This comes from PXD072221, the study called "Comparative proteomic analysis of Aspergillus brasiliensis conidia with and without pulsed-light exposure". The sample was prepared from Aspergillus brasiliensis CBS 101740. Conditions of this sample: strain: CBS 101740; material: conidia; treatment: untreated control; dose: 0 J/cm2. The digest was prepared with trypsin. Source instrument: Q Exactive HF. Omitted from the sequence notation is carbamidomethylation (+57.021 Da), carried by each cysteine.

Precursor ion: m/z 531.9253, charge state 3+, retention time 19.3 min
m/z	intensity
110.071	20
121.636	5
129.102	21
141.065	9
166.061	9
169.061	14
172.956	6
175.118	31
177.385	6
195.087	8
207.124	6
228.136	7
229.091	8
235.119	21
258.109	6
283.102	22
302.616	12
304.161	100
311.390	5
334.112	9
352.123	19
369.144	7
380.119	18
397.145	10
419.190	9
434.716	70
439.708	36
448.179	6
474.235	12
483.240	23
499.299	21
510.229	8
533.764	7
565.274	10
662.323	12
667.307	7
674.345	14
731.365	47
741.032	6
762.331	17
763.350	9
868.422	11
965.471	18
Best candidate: EGNNLTPHGGVVDER (secure)
PTMs: none
Elemental formula: C65H104N22O25
Theoretical neutral mass: 1592.7543 Da
Error: -0.1 ppm
Explained intensity: 63%
Bonds covered: 8 of 14
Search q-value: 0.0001
From protein: Glucose-methanol-choline oxidoreductase N-terminal domain-containing protein (ASPBRDRAFT_197368, A0A1L9UG76)
Protein positions: 583-597
Taxon: Aspergillus brasiliensis
Observed mass: 1592.754 Da
Order not fixed by the main ion series: E1-L5, G10-V12
Peak labels: 110.07 -> imm(H) | 169.06 -> b(2)-H2O | 175.12 -> y(1) | 195.09 -> int. HG | 207.12 -> int. PH-CO | 229.09 -> int. NN | 235.12 -> int. PH | 283.10 -> b(3)-H2O | 304.16 -> y(2) | 397.15 -> b(4)-H2O | 419.19 -> y(3) | 434.72 -> y(8)++ | 474.24 -> y(9)-H2O++ | 483.24 -> y(9)++ | 510.23 -> b(5)-H2O | 533.76 -> y(10)++ | 674.35 -> y(6) | 731.37 -> y(7) | 868.42 -> y(8) | 965.47 -> y(9)